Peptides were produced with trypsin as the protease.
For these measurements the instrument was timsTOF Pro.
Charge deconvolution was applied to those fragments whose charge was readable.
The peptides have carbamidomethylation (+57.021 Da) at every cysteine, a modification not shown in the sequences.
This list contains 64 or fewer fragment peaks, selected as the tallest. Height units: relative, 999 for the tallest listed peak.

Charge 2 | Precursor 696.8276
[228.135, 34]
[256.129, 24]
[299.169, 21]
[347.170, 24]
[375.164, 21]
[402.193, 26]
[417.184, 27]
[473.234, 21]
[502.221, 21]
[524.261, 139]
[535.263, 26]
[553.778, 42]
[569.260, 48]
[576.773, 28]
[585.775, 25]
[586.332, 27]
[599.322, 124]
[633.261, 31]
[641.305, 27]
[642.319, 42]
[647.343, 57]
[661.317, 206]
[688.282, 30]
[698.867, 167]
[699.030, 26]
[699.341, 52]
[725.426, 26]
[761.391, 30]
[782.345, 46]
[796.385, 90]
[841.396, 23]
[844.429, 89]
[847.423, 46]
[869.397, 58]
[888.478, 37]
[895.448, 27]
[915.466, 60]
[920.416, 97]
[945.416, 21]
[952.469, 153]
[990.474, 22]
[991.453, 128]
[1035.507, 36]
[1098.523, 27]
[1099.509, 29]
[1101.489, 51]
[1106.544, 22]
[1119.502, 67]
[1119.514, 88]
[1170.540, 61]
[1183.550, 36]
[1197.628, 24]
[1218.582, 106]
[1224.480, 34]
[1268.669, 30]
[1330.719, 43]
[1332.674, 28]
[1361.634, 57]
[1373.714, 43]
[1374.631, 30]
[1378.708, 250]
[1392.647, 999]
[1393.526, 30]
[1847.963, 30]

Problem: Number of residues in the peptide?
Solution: It has 11 residues.

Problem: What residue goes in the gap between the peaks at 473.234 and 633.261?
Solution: Subtraction gives 160.027, which matches the residue mass of cysteine (C) with carbamidomethylation (160.031).

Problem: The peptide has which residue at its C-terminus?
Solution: Arginine (R).

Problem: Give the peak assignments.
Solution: 524.261 y3+, 661.317 y4+, 920.416 y6+, 991.453 y7+, 1119.514 y8+, 1218.582 y9+, 402.193 b4+, 473.234 b5+, 633.261 b6+, 869.397 b8+, 256.129 b3-H2O+, 841.396 a8+, 1392.647 precursor+, 299.169 int(VQA)

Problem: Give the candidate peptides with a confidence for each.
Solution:
1) SSVQACVHWYR: 99%

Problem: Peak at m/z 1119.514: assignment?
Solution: You are looking at y8+ at m/z 1119.514, which corresponds to the last 8 residues (QACVHWYR), charge 1+.

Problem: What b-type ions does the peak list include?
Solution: b4, b5, b6 and b8.